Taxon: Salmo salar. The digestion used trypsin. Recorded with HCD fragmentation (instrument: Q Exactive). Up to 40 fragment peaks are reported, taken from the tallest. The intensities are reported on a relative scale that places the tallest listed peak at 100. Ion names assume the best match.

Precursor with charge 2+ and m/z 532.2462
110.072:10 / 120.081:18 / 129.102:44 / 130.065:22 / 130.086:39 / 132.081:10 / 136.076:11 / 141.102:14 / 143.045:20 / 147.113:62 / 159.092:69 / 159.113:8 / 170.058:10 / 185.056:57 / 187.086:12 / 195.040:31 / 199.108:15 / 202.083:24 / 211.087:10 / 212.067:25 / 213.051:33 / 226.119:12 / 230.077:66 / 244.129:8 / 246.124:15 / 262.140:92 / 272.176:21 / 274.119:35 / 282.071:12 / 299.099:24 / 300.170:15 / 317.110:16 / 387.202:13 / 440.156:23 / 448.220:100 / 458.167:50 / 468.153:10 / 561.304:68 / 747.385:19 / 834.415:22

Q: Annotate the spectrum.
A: 129.102 -> y1-H2O+ | 130.086 -> y1-NH3+ | 147.113 -> y1+ | 159.092 -> imm(W) | 202.083 -> a2+ | 212.067 -> b2-H2O+ | 213.051 -> b2-NH3+ | 230.077 -> b2+ | 244.129 -> y2-H2O+ | 246.124 -> int(SW-CO) | 262.140 -> y2+ | 272.176 -> int(WI-CO) | 274.119 -> int(SW) | 299.099 -> b3-H2O+ | 300.170 -> int(WI) | 317.110 -> b3+ | 387.202 -> int(SWI) | 448.220 -> y3+ | 561.304 -> y4+ | 747.385 -> y5+ | 834.415 -> y6+

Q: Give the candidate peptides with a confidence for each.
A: DNSWIWDK, very strong, 99%

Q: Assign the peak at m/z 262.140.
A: Ion: y2+. m/z: 262.140. Corresponds to the last 2 residues (DK), charge 1+.

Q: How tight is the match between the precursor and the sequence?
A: Referenced to the computed m/z of 532.2458, the error is +0.7 ppm.

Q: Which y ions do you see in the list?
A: y1, y2, y3, y4, y5 and y6.